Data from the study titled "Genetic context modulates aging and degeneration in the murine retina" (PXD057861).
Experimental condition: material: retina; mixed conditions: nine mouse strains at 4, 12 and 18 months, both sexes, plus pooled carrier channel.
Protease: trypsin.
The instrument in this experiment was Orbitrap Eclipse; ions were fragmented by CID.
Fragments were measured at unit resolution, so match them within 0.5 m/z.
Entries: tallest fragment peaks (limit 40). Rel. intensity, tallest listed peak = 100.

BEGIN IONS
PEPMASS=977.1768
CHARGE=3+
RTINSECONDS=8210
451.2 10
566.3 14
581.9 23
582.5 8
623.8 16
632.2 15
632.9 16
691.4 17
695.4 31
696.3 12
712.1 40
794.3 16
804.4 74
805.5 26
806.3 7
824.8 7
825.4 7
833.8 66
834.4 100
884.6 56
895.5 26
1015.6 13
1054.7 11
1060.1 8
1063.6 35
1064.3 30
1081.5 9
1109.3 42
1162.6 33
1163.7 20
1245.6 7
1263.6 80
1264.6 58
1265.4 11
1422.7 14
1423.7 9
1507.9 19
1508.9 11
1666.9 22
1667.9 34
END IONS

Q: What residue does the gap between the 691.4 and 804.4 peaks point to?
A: The spacing of 113.0 matches leucine or isoleucine (L/I), whose residue mass is 113.1.

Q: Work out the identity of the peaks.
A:
y2 +DK(tmtpro) 566.3
y3 +E 695.4
y5 +TV 895.5
y6 +W 1081.5
y9 +PDE 1422.7
y9++ 712.1
y11 +PF 1666.9
y11++ 834.4
y12++ +T 884.6
y15++ +PNF 1063.6
b4 691.4
b5 +L 804.4
b7 +PN 1015.6
b8 +F 1162.6
b8++ 581.9
b9 +T 1263.6
b11 +PF 1507.9
y11-H2O++ 824.8
y15-H2O++ 1054.7
b9-H2O 1245.6
b17-H2O++ 1109.3
y1 or b6++ 451.2
y3 M+1 696.3
b5 M+1 805.5
b8 M+1 1163.7
b9 M+1 1264.6
y9 M+1 1423.7
b11 M+1 1508.9

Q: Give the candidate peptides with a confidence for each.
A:
- (tmtpro)-SLADLPNFTPFPDEWTVEDK(tmtpro), 99%

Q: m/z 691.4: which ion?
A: The ion observed at m/z 691.4 is b4. It represents the first 4 residues (SLAD), charge 1+.

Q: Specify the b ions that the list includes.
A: b4, b5, b7, b8, b9 and b11.